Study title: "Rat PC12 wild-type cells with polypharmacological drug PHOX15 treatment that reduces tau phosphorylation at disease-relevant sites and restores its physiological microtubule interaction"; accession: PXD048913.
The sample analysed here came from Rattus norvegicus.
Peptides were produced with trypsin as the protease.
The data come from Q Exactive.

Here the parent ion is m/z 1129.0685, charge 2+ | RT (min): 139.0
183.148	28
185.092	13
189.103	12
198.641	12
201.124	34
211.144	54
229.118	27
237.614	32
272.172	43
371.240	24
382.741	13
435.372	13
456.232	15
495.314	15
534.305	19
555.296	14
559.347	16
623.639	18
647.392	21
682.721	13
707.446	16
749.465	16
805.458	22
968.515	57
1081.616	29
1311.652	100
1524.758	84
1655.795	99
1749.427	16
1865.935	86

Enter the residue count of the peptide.
Residue count: 19.

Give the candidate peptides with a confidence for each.
DLYPLMNVDDLYGTLYVPR (confidence 99%)

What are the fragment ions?
183.148 int. PL-CO, 201.124 a2, 211.144 int. PL, 229.118 b2, 272.172 y2, 371.240 y3, 534.305 y4, 555.296 int. PLMNV, 647.392 y5, 805.458 y7, 968.515 y8, 1081.616 y9, 1311.652 y11, 1524.758 y13, 1655.795 y14, 1865.935 y16

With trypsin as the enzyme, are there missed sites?
No missed cleavages.

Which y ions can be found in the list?
y2, y3, y4, y5, y7, y8, y9, y11, y13, y14 and y16.

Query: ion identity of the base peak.
The peak at m/z 1311.652 comes from y11, that is, the last 11 residues (DDLYGTLYVPR), charge 1+.

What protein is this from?
Sarcosine dehydrogenase, mitochondrial (Sardh, Q64380), residues 190 to 208.